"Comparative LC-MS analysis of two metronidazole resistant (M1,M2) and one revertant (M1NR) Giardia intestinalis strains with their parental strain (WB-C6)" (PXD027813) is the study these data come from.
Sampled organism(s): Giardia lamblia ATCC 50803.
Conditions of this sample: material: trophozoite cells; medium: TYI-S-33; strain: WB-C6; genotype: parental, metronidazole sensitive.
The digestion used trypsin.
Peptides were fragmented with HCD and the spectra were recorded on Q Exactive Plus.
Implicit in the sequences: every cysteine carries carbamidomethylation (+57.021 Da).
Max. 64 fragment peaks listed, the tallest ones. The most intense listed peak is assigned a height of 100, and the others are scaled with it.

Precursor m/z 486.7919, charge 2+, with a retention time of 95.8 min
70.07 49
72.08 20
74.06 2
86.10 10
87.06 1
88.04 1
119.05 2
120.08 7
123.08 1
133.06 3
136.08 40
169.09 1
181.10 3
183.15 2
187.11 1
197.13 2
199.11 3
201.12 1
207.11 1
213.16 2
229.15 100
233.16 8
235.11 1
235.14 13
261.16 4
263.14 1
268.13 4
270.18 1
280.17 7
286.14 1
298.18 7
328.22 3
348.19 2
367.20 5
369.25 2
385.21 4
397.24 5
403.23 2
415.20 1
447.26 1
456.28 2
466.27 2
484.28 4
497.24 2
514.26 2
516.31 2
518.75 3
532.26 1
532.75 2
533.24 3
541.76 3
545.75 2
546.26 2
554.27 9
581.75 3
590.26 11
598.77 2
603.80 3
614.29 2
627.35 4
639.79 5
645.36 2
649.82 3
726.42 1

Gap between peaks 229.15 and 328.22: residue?
They sit 99.07 apart, and that matches valine (V) (residue mass 99.07).

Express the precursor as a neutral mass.
971.569 Da, found by subtracting 1.00728 from the m/z and multiplying the difference by 2.

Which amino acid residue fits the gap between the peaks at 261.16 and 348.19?
The distance between the peaks is 87.03, which fits the residue mass of serine (S), 87.03.

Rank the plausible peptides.
LFSPTVVPL, 0.90

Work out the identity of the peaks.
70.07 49 imm. P
72.08 20 imm. V
74.06 2 imm. T
86.10 10 imm. L/I
87.06 1 unknown
88.04 1 unknown
119.05 2 unknown
120.08 7 imm. F
123.08 1 unknown
133.06 3 unknown
136.08 40 unknown
169.09 1 unknown
181.10 3 int. PT-H2O
183.15 2 unknown
187.11 1 unknown
197.13 2 int. VP
199.11 3 int. PT
201.12 1 int. TV
207.11 1 int. FS-CO
213.16 2 unknown
229.15 100 y2
233.16 8 a2
235.11 1 int. FS
235.14 13 unknown
261.16 4 b2
263.14 1 unknown
268.13 4 int. SPT-H2O
270.18 1 unknown
280.17 7 int. PTV-H2O
286.14 1 int. SPT
298.18 7 int. PTV
328.22 3 y3
348.19 2 b3
367.20 5 unknown
369.25 2 unknown
385.21 4 int. SPTV
397.24 5 int. PTVV
403.23 2 unknown
415.20 1 unknown
447.26 1 unknown
456.28 2 unknown
466.27 2 unknown
484.28 4 unknown
497.24 2 unknown
514.26 2 unknown
516.31 2 unknown
518.75 3 unknown
532.26 1 unknown
532.75 2 unknown
533.24 3 unknown
541.76 3 unknown
545.75 2 unknown
546.26 2 unknown
554.27 9 unknown
581.75 3 unknown
590.26 11 unknown
598.77 2 unknown
603.80 3 unknown
614.29 2 unknown
627.35 4 b6-H2O
639.79 5 unknown
645.36 2 b6
649.82 3 unknown
726.42 1 b7-H2O

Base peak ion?
Identity of m/z 229.15: y2 - the last 2 residues (PL), charge 1+.

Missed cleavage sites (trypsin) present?
Missed sites: 0.

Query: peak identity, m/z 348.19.
Assignment for m/z 348.19: b3, i.e. the first 3 residues (LFS), charge 1+.

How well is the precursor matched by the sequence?
Using the theoretical m/z of 486.7919, one obtains an error of +0.1 ppm.